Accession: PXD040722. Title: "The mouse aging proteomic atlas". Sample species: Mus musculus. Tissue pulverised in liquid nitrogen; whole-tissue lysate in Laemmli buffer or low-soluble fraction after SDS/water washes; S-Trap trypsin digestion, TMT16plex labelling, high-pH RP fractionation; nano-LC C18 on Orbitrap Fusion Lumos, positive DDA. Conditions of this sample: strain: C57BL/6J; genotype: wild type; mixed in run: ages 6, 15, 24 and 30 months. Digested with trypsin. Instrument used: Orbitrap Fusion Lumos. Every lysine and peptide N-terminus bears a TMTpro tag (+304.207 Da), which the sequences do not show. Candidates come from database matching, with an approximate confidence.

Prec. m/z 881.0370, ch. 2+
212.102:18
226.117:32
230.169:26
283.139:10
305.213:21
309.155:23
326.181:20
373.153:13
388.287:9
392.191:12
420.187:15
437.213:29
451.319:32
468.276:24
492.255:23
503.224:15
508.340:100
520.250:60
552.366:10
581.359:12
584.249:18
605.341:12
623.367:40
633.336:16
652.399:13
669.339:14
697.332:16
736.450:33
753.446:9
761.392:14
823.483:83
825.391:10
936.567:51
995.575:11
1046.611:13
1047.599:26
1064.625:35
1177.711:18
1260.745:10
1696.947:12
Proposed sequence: YLATLETLTK
Probability correct: 0.90
Alternatives: none found
PTMs: only the fixed ones
Mass error: +0.8 ppm
Share of listed intensity explained: 14%
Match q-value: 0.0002
Source protein: Tyrosine-protein kinase (Jak1, Q3URU8)
Protein's organism: Mus musculus
Stretches of unproven order: L5-E6, T7-L8
Peak assignments: whole tag at 305.21, y1 at 451.32, b1 at 468.28, y2 at 552.37, b2 at 581.36, b3 at 652.40, b4 at 753.45, b6 at 995.58